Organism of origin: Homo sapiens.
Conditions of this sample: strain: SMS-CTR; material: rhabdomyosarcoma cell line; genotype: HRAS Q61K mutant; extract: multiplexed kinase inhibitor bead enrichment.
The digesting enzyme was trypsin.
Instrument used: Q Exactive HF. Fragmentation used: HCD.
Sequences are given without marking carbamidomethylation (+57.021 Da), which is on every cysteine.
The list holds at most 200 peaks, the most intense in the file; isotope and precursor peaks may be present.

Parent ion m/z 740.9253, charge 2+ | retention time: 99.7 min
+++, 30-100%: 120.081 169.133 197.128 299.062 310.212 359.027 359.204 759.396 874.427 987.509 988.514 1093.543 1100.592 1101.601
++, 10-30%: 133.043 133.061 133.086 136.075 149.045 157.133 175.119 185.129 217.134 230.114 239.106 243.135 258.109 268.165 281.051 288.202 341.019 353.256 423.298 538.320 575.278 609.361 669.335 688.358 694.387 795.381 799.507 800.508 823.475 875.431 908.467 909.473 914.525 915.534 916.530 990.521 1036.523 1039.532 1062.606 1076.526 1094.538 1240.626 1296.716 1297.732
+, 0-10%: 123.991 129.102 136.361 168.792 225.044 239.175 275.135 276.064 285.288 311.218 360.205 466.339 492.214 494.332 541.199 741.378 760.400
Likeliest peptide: IAPVLLDALTDPSR, near certain
Mods: none
Calculated mass: 1479.8297 Da
Precursor mass error: +4.3 ppm
Intensity explained: 42%
Cleavages seen: 9 of 13
Neutral mass: 1479.836 Da
Residues the ladder does not order: I1-A2, P3-V4, T10-D11, P12-S13
Fragment annotation: y3 (359.204), y8 (874.427), y10 (1100.592), y9 (987.509), int PVL (310.212), y10 isotope (1101.601), y7 (759.396), y9 isotope (988.514), y8 isotope (875.431), y12 (1296.716), y1 (175.119), int PVLLDA (609.361), y6 (688.358), int PVLLD (538.320), y5 (575.278), b2 (185.129), int APV (268.165), int PVLL (423.298), a2 (157.133), y7 isotope (760.400), y3 isotope (360.205), b5 (494.332), int PVL isotope (311.218), a5 (466.339)